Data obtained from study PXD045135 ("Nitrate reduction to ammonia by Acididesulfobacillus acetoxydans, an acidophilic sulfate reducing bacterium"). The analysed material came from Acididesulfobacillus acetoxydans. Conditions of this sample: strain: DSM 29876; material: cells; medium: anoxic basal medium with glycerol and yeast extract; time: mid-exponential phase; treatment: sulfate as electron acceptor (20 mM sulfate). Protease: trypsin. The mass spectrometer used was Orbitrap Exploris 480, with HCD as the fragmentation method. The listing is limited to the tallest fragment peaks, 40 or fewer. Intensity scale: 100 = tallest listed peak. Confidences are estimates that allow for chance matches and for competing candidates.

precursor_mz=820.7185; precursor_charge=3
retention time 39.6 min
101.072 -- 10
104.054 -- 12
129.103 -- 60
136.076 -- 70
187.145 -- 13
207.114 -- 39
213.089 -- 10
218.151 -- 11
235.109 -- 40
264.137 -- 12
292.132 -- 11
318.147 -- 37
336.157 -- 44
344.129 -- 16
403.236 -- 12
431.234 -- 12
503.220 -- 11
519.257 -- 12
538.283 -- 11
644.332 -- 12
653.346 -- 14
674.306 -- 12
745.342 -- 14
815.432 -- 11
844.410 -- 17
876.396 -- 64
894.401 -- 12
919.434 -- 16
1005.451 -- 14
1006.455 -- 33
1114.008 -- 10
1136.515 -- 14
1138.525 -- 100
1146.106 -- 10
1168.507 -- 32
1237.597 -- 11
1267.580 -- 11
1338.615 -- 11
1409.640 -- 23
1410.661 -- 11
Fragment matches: 218.151 -> y_2 +AK, 519.257 -> y_4 +WD, 876.396 -> y_7 +PEM, 1005.451 -> y_8 +E, 503.220 -> y_8++, 1168.507 -> y_9 +Y, 1267.580 -> y_10 +V, 1338.615 -> y_11 +A, 1409.640 -> y_12 +A, 1006.455 -> y_17++, 235.109 -> b_2 +YA, 336.157 -> b_3 +T, 129.103 -> y_1-H2O, 318.147 -> b_3-H2O, 431.234 -> b_4-H2O, 207.114 -> a_2, 213.089 -> int PD, 344.129 -> int PDM, 674.306 -> int PDMMKA, 104.054 -> imm. M, 136.076 -> imm. Y
Assignment: YATLPDMMKAAVYEPEMWDAK
Probability correct: 0.99
Runners-up: none in contention
Molecular formula: C111H166N24O33S3
Calculated monoisotopic mass: 2459.1211 Da
Precursor mass error: +5.1 ppm
Intensity explained: 64%
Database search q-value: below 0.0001
Stretches of unproven order: Y1-A2, P5-K9, P15-M17, W18-D19, A20-K21